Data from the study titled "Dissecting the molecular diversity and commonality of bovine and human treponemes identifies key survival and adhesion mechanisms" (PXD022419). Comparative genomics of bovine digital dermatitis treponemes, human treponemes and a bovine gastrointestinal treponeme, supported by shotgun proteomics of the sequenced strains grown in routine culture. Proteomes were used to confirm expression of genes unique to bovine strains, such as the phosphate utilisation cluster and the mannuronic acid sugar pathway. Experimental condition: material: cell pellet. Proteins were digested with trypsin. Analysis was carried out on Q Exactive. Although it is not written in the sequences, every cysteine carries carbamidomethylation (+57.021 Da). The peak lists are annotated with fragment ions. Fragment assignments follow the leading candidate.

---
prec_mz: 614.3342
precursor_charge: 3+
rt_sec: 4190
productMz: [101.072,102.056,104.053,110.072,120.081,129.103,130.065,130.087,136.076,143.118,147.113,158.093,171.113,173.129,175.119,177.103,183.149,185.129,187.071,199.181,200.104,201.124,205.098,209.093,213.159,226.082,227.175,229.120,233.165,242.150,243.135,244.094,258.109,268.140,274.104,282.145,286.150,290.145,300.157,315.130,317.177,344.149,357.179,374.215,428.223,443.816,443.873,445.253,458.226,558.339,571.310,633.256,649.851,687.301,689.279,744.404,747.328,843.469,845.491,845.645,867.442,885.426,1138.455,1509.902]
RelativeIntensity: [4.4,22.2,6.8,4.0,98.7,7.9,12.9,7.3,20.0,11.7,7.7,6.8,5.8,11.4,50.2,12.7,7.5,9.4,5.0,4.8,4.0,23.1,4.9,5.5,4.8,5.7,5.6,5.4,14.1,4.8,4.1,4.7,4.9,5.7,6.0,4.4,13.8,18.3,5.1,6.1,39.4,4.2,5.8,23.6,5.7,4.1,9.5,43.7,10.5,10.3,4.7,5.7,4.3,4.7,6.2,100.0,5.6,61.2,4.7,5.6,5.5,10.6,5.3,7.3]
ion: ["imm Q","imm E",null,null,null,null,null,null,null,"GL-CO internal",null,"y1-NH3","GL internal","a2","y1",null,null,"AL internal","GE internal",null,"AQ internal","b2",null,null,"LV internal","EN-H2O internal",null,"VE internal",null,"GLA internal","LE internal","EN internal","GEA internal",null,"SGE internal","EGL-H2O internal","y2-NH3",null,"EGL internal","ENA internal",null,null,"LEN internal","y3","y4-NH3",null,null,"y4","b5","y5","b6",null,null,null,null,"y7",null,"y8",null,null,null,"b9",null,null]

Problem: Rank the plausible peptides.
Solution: LSGEALENALVEGLAAQR
Conf.: almost certain

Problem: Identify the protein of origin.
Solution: Phosphomannomutase/phosphoglucomutase (HMPREF9195_00748, A0AA87TFE5, Treponema medium), residues 67 to 84.

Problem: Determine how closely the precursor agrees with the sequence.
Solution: The calculated value is m/z 614.3303, and the resulting error is +6.4 ppm.

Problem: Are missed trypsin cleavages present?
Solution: The peptide contains none.

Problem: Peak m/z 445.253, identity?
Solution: m/z 445.253 = y4; the last 4 residues (AAQR), charge 1+.